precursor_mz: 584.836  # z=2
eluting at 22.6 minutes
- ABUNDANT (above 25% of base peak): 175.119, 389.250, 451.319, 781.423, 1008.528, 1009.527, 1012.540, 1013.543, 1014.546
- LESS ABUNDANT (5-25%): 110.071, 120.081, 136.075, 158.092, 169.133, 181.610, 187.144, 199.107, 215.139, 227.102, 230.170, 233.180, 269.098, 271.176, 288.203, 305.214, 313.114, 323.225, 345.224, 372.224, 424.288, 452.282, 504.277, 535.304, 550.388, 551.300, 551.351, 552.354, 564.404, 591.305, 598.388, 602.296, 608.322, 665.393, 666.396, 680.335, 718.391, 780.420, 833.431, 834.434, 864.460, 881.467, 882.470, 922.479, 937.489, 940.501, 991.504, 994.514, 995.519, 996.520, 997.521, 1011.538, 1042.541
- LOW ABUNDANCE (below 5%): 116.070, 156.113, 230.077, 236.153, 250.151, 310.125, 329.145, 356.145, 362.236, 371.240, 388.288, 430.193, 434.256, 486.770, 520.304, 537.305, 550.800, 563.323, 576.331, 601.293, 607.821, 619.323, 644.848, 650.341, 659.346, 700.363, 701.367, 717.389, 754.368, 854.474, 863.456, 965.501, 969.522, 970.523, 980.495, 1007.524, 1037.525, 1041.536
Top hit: [TMTpro]-FVNDTLR
Est. probability: 99%
Cleavages seen: 6 of 6 | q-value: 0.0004 | Residues whose order the peaks leave open: none
Peak identities: 175.119 is y1; 288.203 is y2; 389.250 is y3; 504.277 is y4; 717.389 is y6; 452.282 is b1; 551.351 is b2; 665.393 is b3; 780.420 is b4; 881.467 is b5; 158.092 is y1-17; 271.176 is y2-17; 371.240 is y3-18; 372.224 is y3-17; 601.293 is y5-17; 700.363 is y6-17; 863.456 is b5-18; 424.288 is a1; 329.145 is internal-VND; 430.193 is internal-VNDT; 120.081 is imm F; 305.214 is cleaved tag

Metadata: Sample organism: Homo sapiens. Sample details: material: Merkel cell carcinoma cells. Peptides were produced with trypsin as the protease. The mass spectrometer used was Orbitrap Eclipse, with HCD as the fragmentation method.